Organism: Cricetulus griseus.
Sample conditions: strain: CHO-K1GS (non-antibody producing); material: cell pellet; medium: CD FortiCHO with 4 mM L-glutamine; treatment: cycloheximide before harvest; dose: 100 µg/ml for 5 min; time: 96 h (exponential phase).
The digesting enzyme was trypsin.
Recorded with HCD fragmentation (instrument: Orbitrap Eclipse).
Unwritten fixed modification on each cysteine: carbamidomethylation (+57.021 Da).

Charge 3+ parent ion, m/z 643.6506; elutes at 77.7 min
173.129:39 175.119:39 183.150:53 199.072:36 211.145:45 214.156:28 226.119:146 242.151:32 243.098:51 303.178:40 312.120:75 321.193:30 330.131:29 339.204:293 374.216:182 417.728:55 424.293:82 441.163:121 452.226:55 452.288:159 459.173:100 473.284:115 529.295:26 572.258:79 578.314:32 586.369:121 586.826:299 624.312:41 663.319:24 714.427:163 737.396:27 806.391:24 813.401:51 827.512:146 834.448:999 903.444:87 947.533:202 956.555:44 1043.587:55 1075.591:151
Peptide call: SIPMSTVFYPSDGVATEK
P(correct): 0.60
Next best: none
Peak assignments: y8 806.391; y9 903.444; y9²⁺ 452.226; y5-H2O 529.295; a2 173.129
Probably co-isolated: LPQLPITNFSR [z=2] - y1 175.119; b2 211.145; b3 339.204; b4 452.288; y5 624.312; y6 737.396; y7 834.448; y8 947.533; y9 1075.591